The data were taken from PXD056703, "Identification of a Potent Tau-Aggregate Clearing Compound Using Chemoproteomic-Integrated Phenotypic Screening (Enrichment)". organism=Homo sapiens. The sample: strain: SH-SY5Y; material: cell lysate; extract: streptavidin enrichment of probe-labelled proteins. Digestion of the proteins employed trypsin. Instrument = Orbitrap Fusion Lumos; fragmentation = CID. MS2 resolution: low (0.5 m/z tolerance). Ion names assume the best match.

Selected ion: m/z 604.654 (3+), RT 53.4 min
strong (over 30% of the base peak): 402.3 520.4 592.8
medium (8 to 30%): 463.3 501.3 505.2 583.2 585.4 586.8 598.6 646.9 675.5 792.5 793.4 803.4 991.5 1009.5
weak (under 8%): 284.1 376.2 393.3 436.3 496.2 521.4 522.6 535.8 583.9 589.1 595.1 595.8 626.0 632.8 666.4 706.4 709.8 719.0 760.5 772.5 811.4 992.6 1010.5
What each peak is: {"376.2": "y1 +K[+229.1629]", "463.3": "y2 +S", "520.4": "y3 +G", "706.4": "y4 +W", "803.4": "y5 +P", "402.3": "y5++", "501.3": "y7++ +PT", "585.4": "y9++ +PA", "792.5": "y12++ +EER", "811.4": "b7", "1009.5": "b9 +PT", "505.2": "b9++", "646.9": "b11++ +PW", "675.5": "b12++ +G", "991.5": "b9-H2O", "496.2": "b9-H2O++", "666.4": "b12-H2O++", "709.8": "b13-H2O++", "598.6": "precursor-H2O+++", "521.4": "y3 M+1", "992.6": "b9-H2O M+1", "1010.5": "b9 M+1"}
Sequence: EVEERPAPTPWGSK[+229.1629]
Certainty: 99%
PTMs: a TMT 6/10/11-plex tag on K14
Calculated monoisotopic mass: 1810.9417 Da
Explained intensity: 69%
Backbone bonds with an ion: 8 of 13
Protein: Actin-related protein 2/3 complex subunit 1B (ARPC1B, O15143)
Residues: 175-188
Protein's organism: Homo sapiens